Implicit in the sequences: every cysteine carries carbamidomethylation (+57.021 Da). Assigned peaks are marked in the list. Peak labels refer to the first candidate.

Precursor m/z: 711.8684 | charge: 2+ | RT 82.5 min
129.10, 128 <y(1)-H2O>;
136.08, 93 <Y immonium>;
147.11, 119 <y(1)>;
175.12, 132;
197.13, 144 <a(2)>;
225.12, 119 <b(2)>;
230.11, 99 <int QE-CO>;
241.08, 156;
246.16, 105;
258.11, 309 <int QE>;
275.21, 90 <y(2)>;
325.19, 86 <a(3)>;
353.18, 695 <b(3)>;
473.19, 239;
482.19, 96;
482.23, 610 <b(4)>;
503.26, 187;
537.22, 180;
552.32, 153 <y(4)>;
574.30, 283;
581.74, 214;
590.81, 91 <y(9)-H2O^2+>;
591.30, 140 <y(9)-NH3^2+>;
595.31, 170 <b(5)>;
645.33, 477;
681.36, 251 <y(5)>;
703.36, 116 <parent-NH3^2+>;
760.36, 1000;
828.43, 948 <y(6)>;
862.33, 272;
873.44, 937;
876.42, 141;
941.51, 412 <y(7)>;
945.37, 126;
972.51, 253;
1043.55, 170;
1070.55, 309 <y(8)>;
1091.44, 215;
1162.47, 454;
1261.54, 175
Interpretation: (-17.03)-QLQEIFENYKK 0.99
Molecular formula: C66H99N15O20; Share of listed intensity explained: 47%; Measured neutral mass: 1421.722 Da; Order not fixed by the main ion series: Q1-L2, N8-Y9

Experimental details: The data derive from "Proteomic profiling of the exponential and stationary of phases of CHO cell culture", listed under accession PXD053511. This sample is of Cricetulus griseus origin. Sample conditions: strain: CHO-K1GS (non-antibody producing); material: cell pellet; medium: CD FortiCHO with 4 mM L-glutamine; treatment: cycloheximide before harvest; dose: 100 µg/ml for 5 min; time: 96 h (exponential phase). Digestion: trypsin. Acquisition details: instrument Orbitrap Eclipse, fragmentation HCD.